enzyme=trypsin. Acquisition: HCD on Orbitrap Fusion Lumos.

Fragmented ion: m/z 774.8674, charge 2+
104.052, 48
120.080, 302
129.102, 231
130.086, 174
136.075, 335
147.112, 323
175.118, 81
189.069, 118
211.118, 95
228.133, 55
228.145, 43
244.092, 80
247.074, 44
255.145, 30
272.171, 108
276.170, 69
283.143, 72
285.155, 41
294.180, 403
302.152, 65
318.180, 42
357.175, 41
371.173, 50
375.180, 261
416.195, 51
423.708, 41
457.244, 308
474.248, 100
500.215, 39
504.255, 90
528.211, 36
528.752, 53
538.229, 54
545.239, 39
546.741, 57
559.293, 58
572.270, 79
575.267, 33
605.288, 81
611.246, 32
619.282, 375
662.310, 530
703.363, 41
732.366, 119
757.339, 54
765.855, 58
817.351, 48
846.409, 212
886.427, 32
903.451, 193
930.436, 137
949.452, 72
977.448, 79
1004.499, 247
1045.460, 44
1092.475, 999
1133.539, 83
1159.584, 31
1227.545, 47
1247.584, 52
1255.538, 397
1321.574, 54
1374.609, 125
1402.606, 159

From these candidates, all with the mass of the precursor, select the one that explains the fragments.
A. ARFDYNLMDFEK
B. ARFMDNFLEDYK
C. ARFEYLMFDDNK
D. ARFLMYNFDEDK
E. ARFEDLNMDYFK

Answer: E
Matched b and y ions stand at 4 for A, 4 for B, 6 for C, 4 for D and 19 for E.

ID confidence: probable, 90%
Matched peaks: 147.112: y1, 294.180: y2, 457.244: y3, 572.270: y4, 817.351: y6, 930.436: y7, 1045.460: y8, 1321.574: y10, 228.145: b2, 504.255: b4, 619.282: b5, 732.366: b6, 846.409: b7, 423.708: b7²⁺, 977.448: b8, 1092.475: b9, 546.741: b9²⁺, 1255.538: b10, 1402.606: b11, 129.102: y1-H2O, 130.086: y1-NH3, 276.170: y2-H2O, 211.118: b2-NH3, 538.229: b9-NH3²⁺, 949.452: a8, 1227.545: a10, 1374.609: a11, 765.855: prec-H2O²⁺, 228.133: int LN, 247.074: int MD, 104.052: Imm-M, 120.080: Imm-F, 136.075: Imm-Y